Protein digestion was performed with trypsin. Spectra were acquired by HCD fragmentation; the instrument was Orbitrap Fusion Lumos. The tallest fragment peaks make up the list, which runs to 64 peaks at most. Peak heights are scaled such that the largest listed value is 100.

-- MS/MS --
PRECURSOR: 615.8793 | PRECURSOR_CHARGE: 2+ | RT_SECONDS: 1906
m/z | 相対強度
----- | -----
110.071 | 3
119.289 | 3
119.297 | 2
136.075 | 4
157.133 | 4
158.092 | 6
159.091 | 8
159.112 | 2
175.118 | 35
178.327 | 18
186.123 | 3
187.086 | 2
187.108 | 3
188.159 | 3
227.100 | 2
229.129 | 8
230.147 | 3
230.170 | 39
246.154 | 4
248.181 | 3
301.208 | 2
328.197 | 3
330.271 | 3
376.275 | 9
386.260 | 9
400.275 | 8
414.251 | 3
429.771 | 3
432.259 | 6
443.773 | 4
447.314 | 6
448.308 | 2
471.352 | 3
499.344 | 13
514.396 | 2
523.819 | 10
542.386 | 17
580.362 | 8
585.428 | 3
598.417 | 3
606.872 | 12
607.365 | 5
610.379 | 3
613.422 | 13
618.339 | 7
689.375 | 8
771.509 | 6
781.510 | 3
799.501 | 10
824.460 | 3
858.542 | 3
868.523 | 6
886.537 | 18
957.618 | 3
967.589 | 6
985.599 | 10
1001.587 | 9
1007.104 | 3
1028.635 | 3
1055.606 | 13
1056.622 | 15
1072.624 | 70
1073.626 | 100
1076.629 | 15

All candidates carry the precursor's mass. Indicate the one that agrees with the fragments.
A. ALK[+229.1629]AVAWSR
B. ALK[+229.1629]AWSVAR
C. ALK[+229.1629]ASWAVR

B. The number of matched b and y ions is 8 for A, 14 for B and 10 for C.

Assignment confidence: firm
Ion assignments: cleaved tag (230.170); y1 (175.118); b6 (886.537); b3 (542.386); b8 (1056.622); b4 (613.422); p-H2O++ (606.872); y7++ (523.819); b5 (799.501); b7 (985.599); y6 (689.375); y2-NH3 (229.129); y8++ (580.362); immonium W (159.091); y5 (618.339); y1-NH3 (158.092); y4 (432.259); b7-H2O (967.589); a5 (771.509); b6-H2O (868.523); p-NH3++ (607.365); a2 (157.133); y2 (246.154); b6++ (443.773); y3-NH3 (328.197); a6 (858.542); y7-H2O (1028.635); y4-H2O (414.251); a4 (585.428); a3 (514.396)